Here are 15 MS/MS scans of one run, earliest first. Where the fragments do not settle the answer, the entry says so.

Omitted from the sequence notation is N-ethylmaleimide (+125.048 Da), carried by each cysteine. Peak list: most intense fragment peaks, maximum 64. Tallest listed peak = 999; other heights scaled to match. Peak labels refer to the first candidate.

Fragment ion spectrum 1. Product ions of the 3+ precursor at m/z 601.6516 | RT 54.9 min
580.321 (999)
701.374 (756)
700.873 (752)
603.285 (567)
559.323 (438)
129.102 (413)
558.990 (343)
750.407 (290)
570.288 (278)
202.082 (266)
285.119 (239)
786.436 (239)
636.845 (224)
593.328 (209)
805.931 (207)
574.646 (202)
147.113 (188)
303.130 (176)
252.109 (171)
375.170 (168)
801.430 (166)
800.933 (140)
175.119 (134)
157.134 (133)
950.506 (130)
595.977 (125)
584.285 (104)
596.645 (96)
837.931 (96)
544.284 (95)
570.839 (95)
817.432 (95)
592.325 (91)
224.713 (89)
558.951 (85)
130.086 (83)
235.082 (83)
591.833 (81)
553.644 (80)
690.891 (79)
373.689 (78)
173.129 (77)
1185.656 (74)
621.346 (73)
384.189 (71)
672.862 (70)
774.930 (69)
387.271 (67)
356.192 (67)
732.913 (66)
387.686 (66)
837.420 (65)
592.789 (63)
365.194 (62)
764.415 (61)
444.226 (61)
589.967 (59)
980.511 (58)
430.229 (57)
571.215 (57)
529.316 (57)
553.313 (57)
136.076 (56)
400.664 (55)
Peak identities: 147.113 = y1 | 786.436 = y7 | 1185.656 = y11 | 593.328 = y11^2 | 636.845 = y12^2 | 700.873 = y14^2 | 750.407 = y15^2 | 800.933 = y16^2 | 202.082 = b2 | 303.130 = b3 | 129.102 = y1-H2O | 130.086 = y1-NH3 | 285.119 = b3-H2O | 384.189 = b4-H2O | 701.374 = y14^2 13C | 801.430 = y16^2 13C
First choice: SNTVGASPSSKPTAEQLK as its M+1 isotope
Confidence: 0.90
Other candidates: none found

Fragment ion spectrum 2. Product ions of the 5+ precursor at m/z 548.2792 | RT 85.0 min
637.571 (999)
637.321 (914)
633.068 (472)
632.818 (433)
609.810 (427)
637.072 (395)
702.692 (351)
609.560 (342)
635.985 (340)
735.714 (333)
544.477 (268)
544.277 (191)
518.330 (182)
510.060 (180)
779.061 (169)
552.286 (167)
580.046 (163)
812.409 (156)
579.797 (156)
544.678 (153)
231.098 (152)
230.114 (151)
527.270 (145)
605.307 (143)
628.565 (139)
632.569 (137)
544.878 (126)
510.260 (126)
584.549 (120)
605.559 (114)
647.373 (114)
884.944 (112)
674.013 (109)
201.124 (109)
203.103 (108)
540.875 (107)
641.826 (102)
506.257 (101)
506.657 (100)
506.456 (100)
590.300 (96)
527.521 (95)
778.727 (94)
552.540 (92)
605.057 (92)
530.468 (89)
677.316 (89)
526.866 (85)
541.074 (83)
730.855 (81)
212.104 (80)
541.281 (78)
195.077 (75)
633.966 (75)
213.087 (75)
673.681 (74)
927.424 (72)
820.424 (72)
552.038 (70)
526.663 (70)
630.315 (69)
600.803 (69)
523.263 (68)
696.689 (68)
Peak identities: 518.330 = y5 | 647.373 = y6 | 820.424 = y14^2 | 884.944 = y15^2 | 590.300 = y15^3 | 635.985 = y16^3 | 673.681 = y17^3 | 702.692 = y18^3 | 735.714 = y19^3 | 778.727 = y20^3 | 812.409 = y21^3 | 630.315 = b6 | 605.307 = b11^2 | 544.277 = precursor-H2O^5 | 544.477 = precursor-NH3^5 | 544.678 = precursor-NH3^5 13C | 544.878 = precursor-NH3^5 13C2 | 674.013 = y17^3 13C | 779.061 = y20^3 13C
First choice: ATQTEVSLHELQEREAEHESGKVK as its M+2 isotope
Confidence: 0.90
Other candidates: none found

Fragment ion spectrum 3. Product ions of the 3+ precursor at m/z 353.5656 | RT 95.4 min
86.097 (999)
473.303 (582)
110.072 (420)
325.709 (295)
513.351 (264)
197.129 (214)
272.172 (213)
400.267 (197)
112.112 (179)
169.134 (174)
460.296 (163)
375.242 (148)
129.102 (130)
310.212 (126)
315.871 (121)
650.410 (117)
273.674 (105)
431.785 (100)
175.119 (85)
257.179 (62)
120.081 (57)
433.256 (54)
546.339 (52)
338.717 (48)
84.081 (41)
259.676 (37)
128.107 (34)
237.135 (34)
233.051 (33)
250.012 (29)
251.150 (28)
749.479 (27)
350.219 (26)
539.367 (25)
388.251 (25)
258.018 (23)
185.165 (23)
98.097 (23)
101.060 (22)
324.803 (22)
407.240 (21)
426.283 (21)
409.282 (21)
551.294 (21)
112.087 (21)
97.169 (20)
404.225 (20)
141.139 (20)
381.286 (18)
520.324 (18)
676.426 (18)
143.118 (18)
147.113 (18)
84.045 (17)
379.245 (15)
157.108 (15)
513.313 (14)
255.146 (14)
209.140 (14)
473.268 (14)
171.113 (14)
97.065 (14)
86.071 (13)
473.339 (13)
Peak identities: 175.119 = y1 | 272.172 = y2 | 400.267 = y3 | 513.351 = y4 | 257.179 = y4^2 | 650.410 = y5 | 325.709 = y5^2 | 749.479 = y6 | 375.242 = y6^2 | 431.785 = y7^2 | 460.296 = y8^2 | 197.129 = b2 | 310.212 = b3 | 409.282 = b4 | 546.339 = b5 | 273.674 = b5^2 | 157.108 = y1-H2O | 255.146 = y2-NH3 | 112.112 = a1 | 169.134 = a2 | 381.286 = a4 | 143.118 = int GL-CO | 171.113 = int GL | 209.140 = int VH-CO | 237.135 = int VH | 251.150 = int HL | 350.219 = int LVH | 379.245 = int HLK | 407.240 = int GLVH | 84.081 = imm. K-NH3 | 86.097 = imm. L/I | 110.072 = imm. H | 112.087 = imm. R-NH3
First choice: (+26)-IGLVHLKPR
Confidence: 0.80
Other candidates: none found

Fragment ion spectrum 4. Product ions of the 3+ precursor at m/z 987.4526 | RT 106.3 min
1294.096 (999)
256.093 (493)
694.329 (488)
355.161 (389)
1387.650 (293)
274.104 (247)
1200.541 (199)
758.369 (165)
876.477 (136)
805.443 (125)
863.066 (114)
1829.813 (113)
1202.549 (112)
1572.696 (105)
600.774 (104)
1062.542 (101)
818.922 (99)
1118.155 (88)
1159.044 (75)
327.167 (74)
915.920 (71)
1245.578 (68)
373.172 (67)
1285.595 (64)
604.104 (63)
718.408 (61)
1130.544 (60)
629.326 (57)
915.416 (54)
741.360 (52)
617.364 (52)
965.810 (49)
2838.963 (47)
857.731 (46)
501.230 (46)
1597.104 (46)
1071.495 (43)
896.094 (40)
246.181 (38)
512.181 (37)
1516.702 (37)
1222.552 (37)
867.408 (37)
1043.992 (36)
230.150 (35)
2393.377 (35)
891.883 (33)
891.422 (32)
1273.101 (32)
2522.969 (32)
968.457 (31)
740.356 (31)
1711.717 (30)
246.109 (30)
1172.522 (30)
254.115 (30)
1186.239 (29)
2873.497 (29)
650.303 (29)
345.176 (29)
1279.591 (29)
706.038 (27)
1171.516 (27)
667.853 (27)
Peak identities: 246.181 = y2 | 230.150 = y5^2 | 617.364 = y7 | 718.408 = y8 | 805.443 = y9 | 876.477 = y10 | 1062.542 = y12 | 1387.650 = y14 | 694.329 = y14^2 | 1516.702 = y15 | 1829.813 = y18 | 915.416 = y18^2 | 1043.992 = y20^2 | 1245.578 = y25^2 | 1294.096 = y26^2 | 896.094 = y27^3 | 274.104 = b3 | 373.172 = b4 | 1130.544 = b12 | 1572.696 = b16 | 1285.595 = y26-NH3^2 | 256.093 = b3-H2O | 355.161 = b4-H2O | 246.109 = a3 | 345.176 = a4 | 501.230 = int PSSGAT | 512.181 = int EPCG | 915.920 = y18^2 13C
First choice: DASVPSSGATKEPSEEPCGEASTSAAAAVK as its M+1 isotope
Confidence: 0.90
Other candidates: none found

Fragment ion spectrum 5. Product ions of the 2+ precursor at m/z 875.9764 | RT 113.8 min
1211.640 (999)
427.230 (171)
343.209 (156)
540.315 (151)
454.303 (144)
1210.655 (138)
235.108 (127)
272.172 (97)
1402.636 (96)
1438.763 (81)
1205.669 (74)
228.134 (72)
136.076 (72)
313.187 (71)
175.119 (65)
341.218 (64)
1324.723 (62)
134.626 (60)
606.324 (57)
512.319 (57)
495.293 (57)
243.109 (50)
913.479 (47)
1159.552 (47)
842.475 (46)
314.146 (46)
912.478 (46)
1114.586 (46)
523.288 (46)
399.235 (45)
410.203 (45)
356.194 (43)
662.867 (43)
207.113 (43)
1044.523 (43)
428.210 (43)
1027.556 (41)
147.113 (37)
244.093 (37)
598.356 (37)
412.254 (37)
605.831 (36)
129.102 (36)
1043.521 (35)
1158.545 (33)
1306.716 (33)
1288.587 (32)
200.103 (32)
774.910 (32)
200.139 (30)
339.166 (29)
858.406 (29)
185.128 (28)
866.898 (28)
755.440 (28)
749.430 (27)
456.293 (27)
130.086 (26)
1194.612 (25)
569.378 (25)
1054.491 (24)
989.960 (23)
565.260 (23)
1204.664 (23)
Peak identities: 175.119 = y1 | 272.172 = y2 | 343.209 = y3 | 456.293 = y4 | 569.378 = y5 | 755.440 = y7 | 842.475 = y8 | 1027.556 = y10 | 1114.586 = y11 | 1211.640 = y12 | 606.324 = y12^2 | 1324.723 = y13 | 662.867 = y13^2 | 1438.763 = y14 | 185.128 = b2 | 313.187 = b3 | 427.230 = b4 | 540.315 = b5 | 1194.612 = y12-NH3 | 1306.716 = y13-H2O | 774.910 = y15-H2O^2 | 410.203 = b4-NH3 | 523.288 = b5-NH3 | 399.235 = a4 | 512.319 = a5 | 200.103 = int AQ | 200.139 = int NL-CO | 228.134 = int NL | 243.109 = int QN | 314.146 = int AQN | 356.194 = int QNL
First choice: IAQNLPSGQSGQ(deam)LIAPR
Confidence: 0.95
Other candidates: none found

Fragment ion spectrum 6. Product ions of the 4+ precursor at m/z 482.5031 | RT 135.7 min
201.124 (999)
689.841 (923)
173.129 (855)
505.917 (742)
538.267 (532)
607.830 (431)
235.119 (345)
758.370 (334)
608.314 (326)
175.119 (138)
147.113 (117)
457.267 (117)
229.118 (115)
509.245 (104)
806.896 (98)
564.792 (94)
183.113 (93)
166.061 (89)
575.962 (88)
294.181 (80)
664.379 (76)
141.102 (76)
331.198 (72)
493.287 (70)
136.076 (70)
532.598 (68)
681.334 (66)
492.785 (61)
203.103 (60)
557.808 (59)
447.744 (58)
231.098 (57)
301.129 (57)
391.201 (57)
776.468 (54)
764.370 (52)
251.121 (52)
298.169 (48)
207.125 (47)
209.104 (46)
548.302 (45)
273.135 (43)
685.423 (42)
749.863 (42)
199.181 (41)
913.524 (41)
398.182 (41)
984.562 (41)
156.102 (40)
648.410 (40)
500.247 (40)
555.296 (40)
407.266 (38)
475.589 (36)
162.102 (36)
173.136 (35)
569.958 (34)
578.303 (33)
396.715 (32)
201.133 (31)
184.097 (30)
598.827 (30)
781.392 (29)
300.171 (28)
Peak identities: 175.119 = y1 | 298.169 = y4^2 | 781.392 = y6 | 391.201 = y6^2 | 447.744 = y7^2 | 564.792 = y9^2 | 608.314 = y10^2 | 689.841 = y11^2 | 758.370 = y12^2 | 505.917 = y12^3 | 806.896 = y13^2 | 538.267 = y13^3 | 575.962 = y14^3 | 201.124 = b2 | 578.303 = y4-NH3 | 764.370 = y6-NH3 | 681.334 = y11-NH3^2 | 749.863 = y12-NH3^2 | 183.113 = b2-H2O | 173.129 = a2 | 203.103 = int ET-CO | 207.125 = int PH-CO | 231.098 = int ET | 235.119 = int PH | 273.135 = int HY-CO | 301.129 = int HY | 398.182 = int PHY | 136.076 = imm. Y
First choice: SLIPHYSSFIGETYRR as its M+1 isotope
Confidence: 0.99
Other candidates: none found

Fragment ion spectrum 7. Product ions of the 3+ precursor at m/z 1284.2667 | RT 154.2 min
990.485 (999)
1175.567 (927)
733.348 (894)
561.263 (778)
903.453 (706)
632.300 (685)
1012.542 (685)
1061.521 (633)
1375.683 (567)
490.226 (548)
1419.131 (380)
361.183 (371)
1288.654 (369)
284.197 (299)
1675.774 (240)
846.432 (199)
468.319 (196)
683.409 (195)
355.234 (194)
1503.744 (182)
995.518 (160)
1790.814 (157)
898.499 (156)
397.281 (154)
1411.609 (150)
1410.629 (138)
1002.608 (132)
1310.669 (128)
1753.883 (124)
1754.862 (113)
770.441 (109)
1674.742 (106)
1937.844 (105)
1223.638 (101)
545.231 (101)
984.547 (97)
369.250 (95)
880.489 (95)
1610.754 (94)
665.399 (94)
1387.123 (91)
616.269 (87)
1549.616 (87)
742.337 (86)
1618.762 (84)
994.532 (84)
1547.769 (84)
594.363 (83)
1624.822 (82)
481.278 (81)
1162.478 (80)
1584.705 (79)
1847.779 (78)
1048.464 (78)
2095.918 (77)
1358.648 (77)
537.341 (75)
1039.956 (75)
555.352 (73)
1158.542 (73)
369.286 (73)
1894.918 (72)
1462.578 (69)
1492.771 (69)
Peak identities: 361.183 = y3 | 490.226 = y4 | 561.263 = y5 | 632.300 = y6 | 733.348 = y7 | 846.432 = y8 | 903.453 = y9 | 990.485 = y10 | 1061.521 = y11 | 1175.567 = y12 | 1288.654 = y13 | 1375.683 = y14 | 1503.744 = y15 | 1618.762 = y16 | 1790.814 = y18 | 1937.844 = y19 | 2095.918 = y21 | 1048.464 = y21^2 | 1419.131 = y28^2 | 284.197 = b3 | 397.281 = b4 | 468.319 = b5 | 555.352 = b6 | 683.409 = b7 | 770.441 = b8 | 898.499 = b9 | 1012.542 = b10 | 1223.638 = b12 | 1310.669 = b13 | 1624.822 = b16 | 1753.883 = b17 | 1158.542 = y12-NH3 | 1358.648 = y14-NH3 | 1039.956 = y21-NH3^2 | 1387.123 = y28-CH4SO^2 | 537.341 = b6-H2O | 665.399 = b7-H2O | 880.489 = b9-H2O | 994.532 = b10-H2O | 995.518 = b10-NH3 | 1492.771 = b15-H2O | 1894.918 = b19-NH3 | 369.286 = a4 | 984.547 = a10 | 355.234 = int AVLA
First choice: LAVLASQSQNPNSSLNESAM(ox)DGDQSLNASGLTAAEEGR as its M+2 isotope
Confidence: 0.99
Other candidates: none found

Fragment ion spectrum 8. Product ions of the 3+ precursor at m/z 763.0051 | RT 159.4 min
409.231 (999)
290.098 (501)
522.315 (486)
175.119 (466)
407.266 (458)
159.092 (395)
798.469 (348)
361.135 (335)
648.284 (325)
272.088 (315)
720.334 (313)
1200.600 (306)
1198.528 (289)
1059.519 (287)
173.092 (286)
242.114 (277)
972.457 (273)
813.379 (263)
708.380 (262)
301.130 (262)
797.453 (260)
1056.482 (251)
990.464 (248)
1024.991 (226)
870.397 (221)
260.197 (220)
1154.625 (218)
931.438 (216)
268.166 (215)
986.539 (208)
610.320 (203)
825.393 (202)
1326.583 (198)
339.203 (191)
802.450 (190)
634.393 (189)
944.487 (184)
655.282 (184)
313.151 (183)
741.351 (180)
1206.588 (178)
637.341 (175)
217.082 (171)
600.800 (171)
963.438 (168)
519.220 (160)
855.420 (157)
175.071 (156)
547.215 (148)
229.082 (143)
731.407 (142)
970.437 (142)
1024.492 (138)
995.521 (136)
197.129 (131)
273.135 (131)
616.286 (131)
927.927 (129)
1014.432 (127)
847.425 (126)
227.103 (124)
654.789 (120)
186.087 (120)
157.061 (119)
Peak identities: 175.119 = y1 | 409.231 = y3 | 522.315 = y4 | 637.341 = y5 | 708.380 = y6 | 855.420 = y7 | 970.437 = y8 | 1198.528 = y10 | 1326.583 = y11 | 720.334 = y12^2 | 813.379 = y13^2 | 870.397 = y14^2 | 963.438 = y15^2 | 175.071 = b2 | 290.098 = b3 | 361.135 = b4 | 547.215 = b5 | 654.789 = y11-H2O^2 | 655.282 = y11-NH3^2 | 931.438 = y15-CH4SO^2 | 157.061 = b2-H2O | 272.088 = b3-H2O | 519.220 = a5 | 273.135 = int WN-CO | 301.130 = int WN | 159.092 = imm. W
First choice: SSDAWNWLQNNDM(ox)ADLPHR as its M+1 isotope
Confidence: 0.99
Other candidates: none found

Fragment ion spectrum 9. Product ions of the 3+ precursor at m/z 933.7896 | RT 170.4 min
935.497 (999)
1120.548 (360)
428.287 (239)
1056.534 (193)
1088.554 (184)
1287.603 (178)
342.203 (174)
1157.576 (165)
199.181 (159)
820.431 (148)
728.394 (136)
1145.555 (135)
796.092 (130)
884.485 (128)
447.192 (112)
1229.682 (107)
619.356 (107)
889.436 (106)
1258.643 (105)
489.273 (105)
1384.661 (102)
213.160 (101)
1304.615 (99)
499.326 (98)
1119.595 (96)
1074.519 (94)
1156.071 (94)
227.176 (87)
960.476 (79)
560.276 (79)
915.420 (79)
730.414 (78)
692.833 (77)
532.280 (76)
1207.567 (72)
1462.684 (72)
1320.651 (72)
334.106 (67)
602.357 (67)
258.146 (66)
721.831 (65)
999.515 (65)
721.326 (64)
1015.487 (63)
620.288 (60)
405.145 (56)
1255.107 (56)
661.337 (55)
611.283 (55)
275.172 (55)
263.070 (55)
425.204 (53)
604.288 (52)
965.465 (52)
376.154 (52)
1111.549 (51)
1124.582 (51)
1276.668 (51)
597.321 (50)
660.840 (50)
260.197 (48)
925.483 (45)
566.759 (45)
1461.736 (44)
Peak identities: 275.172 = y2 | 889.436 = y9 | 960.476 = y10 | 1074.519 = y11 | 1145.555 = y12 | 1258.643 = y13 | 620.288 = b11^2 | 721.326 = b13^2 | 258.146 = y2-NH3 | 611.283 = b11-H2O^2 | 721.831 = b13^2 13C
First choice: GQFKEDNFTTAMAVLANAGEAGKGDQK as its M+1 isotope
Confidence: 0.90
Other candidates: none found

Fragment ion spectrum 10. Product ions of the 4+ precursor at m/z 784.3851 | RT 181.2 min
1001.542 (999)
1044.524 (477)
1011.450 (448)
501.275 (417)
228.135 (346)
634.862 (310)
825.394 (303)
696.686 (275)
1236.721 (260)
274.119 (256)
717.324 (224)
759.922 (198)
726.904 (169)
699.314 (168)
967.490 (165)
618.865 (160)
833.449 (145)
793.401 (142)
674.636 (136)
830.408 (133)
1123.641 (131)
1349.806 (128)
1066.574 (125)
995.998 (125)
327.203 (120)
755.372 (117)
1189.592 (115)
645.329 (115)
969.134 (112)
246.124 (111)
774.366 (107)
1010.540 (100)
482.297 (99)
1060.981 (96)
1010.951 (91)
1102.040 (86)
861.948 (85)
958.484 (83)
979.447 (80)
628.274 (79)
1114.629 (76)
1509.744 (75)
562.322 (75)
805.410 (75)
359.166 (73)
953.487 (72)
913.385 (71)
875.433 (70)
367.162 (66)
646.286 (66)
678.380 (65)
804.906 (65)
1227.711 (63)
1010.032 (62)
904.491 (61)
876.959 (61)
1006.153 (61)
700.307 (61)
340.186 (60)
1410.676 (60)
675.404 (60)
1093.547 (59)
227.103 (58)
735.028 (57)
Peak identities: 1509.744 = y12 | 755.372 = y12^2 | 804.906 = y13^2 | 967.490 = y16^2 | 645.329 = y16^3 | 995.998 = y17^2 | 1044.524 = y18^2 | 696.686 = y18^3 | 1102.040 = y19^2 | 735.028 = y19^3 | 646.286 = b5 | 717.324 = b6 | 830.408 = b7 | 958.484 = y16-H2O^2 | 628.274 = b5-H2O | 699.314 = b6-H2O | 367.162 = int DPGP | 805.410 = y13^2 13C
First choice: EQLM(ox)QALVDPGPDLVVCDEGHLLKNEK as its M+3 isotope
Confidence: 0.90
Other candidates: none found

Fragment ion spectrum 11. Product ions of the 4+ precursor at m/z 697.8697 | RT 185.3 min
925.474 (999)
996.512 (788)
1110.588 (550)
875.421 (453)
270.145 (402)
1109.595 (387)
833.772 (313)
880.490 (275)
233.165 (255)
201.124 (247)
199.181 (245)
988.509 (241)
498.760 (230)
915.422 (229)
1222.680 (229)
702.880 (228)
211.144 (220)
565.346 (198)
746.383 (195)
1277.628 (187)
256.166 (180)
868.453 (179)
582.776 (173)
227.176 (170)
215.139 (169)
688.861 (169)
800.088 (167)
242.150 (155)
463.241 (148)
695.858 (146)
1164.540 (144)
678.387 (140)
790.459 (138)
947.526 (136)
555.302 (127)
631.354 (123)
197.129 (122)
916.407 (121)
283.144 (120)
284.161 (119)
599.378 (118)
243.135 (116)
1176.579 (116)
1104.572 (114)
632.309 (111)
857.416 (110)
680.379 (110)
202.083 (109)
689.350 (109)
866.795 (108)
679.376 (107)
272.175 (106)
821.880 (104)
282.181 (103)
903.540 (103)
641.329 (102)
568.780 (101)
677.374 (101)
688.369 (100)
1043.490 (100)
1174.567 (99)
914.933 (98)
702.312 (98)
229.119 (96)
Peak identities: 565.346 = y4 | 680.379 = y5 | 868.453 = y7 | 925.474 = y8 | 463.241 = y8^2 | 996.512 = y9 | 498.760 = y9^2 | 1109.595 = y10 | 555.302 = y10^2 | 1222.680 = y11 | 880.490 = y16^2 | 800.088 = y21^3 | 833.772 = y22^3 | 866.795 = y23^3 | 270.145 = b3-H2O | 242.150 = int LAG
First choice: STVTSLDWHPNNVLLLAGSTDYKVR as its M+2 isotope
Confidence: 0.90
Other candidates: none found

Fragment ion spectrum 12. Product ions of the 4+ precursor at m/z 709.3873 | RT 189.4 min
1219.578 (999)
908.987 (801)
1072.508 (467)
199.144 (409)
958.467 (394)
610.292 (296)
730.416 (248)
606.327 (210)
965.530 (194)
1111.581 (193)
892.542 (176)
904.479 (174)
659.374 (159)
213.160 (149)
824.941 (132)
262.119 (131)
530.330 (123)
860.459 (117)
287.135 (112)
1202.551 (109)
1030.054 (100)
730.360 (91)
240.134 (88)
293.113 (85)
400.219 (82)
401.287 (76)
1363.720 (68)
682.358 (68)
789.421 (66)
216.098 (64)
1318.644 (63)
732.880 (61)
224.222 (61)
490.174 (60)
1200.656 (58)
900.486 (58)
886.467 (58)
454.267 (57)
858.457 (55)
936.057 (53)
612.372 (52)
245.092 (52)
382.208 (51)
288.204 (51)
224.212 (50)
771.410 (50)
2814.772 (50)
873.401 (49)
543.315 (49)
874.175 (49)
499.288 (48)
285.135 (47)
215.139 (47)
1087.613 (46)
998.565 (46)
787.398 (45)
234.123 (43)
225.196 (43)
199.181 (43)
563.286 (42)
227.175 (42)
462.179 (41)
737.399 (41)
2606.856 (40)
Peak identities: 730.360 = y6 | 858.457 = y7 | 543.315 = y9^2 | 1200.656 = y10 | 1363.720 = y11 | 682.358 = y11^2 | 732.880 = y12^2 | 789.421 = y13^2 | 824.941 = y14^2 | 860.459 = y15^2 | 908.987 = y16^2 | 606.327 = y16^3 | 965.530 = y17^2 | 1030.054 = y18^2 | 1111.581 = y19^2 | 213.160 = b2 | 499.288 = b6 | 612.372 = b7 | 904.479 = b9 | 900.486 = y16-NH3^2 | 886.467 = b9-H2O | 216.098 = int SAG | 240.134 = int PAA | 287.135 = int SAGA | 454.267 = int KPEV
First choice: LVSAGAIYELPAALTYDVKKPEVEEK as its M+1 isotope
Confidence: 0.99
Other candidates: none found

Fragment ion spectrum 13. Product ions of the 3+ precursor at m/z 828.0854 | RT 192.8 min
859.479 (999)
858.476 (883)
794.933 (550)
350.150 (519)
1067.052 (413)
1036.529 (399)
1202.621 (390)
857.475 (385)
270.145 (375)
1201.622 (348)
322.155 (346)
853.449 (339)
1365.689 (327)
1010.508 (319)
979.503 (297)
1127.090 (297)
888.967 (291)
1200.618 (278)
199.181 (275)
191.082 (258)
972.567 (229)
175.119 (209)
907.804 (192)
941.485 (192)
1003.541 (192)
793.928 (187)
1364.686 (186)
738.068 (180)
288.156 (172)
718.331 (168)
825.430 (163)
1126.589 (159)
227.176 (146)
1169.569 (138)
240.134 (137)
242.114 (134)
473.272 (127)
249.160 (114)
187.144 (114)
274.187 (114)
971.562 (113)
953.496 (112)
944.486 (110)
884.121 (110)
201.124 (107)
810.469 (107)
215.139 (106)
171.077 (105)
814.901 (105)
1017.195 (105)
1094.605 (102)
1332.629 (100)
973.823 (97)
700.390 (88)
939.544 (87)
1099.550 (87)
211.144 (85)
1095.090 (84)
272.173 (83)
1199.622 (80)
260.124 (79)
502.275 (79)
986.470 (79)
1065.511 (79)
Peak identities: 175.119 = y1 | 853.449 = y15^2 | 888.967 = y16^2 | 1010.508 = y18^2 | 1067.052 = y19^2 | 350.150 = b2 | 944.486 = y17-NH3^2 | 322.155 = a2
First choice: YWLDQANSLDLSGNKQ(deam)VFNLR
Confidence: 0.20
Other candidates: YWLDQAN(deam)SLDLSGNKQVFNLR, probability 0.15; YWLDQANSLDLSGN(deam)KQVFNLR, probability 0.15; YWLDQANSLDLSGNKQVFN(deam)LR, probability 0.05
The doubt is over which residue is modified.

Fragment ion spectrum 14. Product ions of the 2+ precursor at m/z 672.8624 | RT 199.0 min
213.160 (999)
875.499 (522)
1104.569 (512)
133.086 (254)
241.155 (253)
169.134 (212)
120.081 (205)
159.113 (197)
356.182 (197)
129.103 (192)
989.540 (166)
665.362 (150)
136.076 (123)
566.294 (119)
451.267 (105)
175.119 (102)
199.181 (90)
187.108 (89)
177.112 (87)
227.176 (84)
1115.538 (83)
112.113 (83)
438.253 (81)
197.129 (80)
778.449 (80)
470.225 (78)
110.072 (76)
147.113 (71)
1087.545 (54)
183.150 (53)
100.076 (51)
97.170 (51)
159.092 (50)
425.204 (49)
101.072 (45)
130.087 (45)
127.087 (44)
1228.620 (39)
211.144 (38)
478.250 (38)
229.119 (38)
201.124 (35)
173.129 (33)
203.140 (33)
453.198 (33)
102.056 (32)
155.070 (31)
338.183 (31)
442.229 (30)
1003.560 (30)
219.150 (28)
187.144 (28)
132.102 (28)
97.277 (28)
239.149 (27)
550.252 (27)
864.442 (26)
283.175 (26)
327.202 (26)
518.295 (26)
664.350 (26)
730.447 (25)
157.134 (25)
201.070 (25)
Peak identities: 175.119 = y1 | 338.183 = y2 | 451.267 = y3 | 566.294 = y4 | 665.362 = y5 | 778.449 = y6 | 875.499 = y7 | 438.253 = y7^2 | 989.540 = y8 | 1104.569 = y9 | 241.155 = b2 | 356.182 = b3 | 470.225 = b4 | 1087.545 = y9-NH3 | 453.198 = b4-NH3 | 550.252 = b5-NH3 | 100.076 = a1 | 213.160 = a2 | 442.229 = a4 | 664.350 = precursor-NH3^2 | 183.150 = int PI-CO | 201.124 = int ID-CO | 211.144 = int PI | 229.119 = int ID | 136.076 = imm. Y
First choice: (+26)-TIDNPIVDLYR
Confidence: 0.40
Other candidates: none found

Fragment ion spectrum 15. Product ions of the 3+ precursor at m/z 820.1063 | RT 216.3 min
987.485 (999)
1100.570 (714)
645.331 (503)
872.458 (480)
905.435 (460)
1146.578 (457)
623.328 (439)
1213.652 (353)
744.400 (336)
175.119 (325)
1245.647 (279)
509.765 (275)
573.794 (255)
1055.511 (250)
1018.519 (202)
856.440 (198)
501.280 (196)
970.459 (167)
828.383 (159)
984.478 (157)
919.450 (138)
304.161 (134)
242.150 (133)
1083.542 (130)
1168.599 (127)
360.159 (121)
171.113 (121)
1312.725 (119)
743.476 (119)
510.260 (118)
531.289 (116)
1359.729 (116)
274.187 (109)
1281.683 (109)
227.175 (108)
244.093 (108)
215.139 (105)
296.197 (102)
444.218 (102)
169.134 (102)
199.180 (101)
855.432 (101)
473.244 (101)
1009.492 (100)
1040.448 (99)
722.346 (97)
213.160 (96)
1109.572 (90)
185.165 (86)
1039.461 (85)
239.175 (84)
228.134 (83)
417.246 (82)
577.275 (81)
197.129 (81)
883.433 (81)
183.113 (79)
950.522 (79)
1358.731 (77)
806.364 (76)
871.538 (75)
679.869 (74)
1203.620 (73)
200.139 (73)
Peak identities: 175.119 = y1 | 304.161 = y2 | 417.246 = y3 | 531.289 = y4 | 645.331 = y5 | 744.400 = y6 | 872.458 = y7 | 987.485 = y8 | 1100.570 = y9 | 1213.652 = y10 | 1312.725 = y11 | 171.113 = b1 | 905.435 = b8 | 1018.519 = b9 | 509.765 = b9^2 | 1146.578 = b10 | 573.794 = b10^2 | 1245.647 = b11 | 623.328 = b11^2 | 1358.731 = b12 | 679.869 = b12^2 | 855.432 = y7-NH3 | 970.459 = y8-NH3 | 1083.542 = y9-NH3 | 444.218 = b8-H2O^2 | 185.165 = int VL-CO | 199.180 = int LI-CO | 200.139 = int QV-CO | 213.160 = int VL | 227.175 = int LI | 228.134 = int QV | 242.150 = int IQ | 244.093 = int DQ | 1359.729 = b12 13C
First choice: (ac)-KFDVNTSAIQVLIDQVNNLER
Confidence: 0.75
Other candidates: none found

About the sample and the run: The biological material was derived from Drosophila melanogaster. The study asks how the E3 ubiquitin ligase Hakai contributes to the m6A mRNA methyltransferase complex in Drosophila S2R+ cells. Proteome analyses compared Hakai-depleted cells with lacZ dsRNA control cells using SILAC forward and reverse label swaps, and label-free proteomes were acquired for control knockdowns. Recorded for this sample: strain: S2R+; material: cells; genotype: control knockdown (lacZ dsRNA). The proteins underwent trypsin digestion. Acquired on Q Exactive Plus with HCD.